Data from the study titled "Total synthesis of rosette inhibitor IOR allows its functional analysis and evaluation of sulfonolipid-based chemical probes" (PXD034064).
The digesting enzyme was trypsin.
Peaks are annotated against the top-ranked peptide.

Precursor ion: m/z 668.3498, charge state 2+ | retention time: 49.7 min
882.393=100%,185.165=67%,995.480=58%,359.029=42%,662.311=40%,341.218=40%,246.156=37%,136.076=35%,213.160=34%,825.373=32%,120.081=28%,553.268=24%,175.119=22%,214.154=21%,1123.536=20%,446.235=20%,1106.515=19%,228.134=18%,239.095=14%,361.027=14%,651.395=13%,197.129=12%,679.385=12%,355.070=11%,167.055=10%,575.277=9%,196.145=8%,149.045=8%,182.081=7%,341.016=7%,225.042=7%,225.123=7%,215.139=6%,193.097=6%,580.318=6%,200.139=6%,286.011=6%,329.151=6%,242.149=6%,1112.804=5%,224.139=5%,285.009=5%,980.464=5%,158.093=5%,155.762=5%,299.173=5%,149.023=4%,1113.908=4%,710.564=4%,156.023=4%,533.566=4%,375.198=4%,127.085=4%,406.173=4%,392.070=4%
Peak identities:
y1 +R 175.119
y2 +A 246.156
y3 +E 375.198
y4 +A 446.235
y5 +E 575.277
y6 +S 662.311
y7 +Y 825.373
y8 +G 882.393
y9 +L 995.480
y10 +Q 1123.536
b2 +LV 213.160
b3 +Q 341.218
y1-NH3 158.093
y10-NH3 1106.515
y10-H2O++ 553.268
a2 185.165
internal-VQ-CO 200.139
internal-QL-CO 214.154
internal-VQ 228.134
internal-QL 242.149
internal-QLG 299.173
immonium Y 136.076
Possible peptides:
1) LVQLGYSEAEAR (0.99)
Formula: C58H94N16O20
Error: +1.5 ppm
Explained intensity: 68%
Source protein: ubiquitinyl hydrolase 1 (PTSG_09392, F2UMH7)
Position in protein: 1839-1850
Organism: Salpingoeca rosetta
Precursor neutral mass: 1334.685 Da
Order not shown by the fragments: L1-V2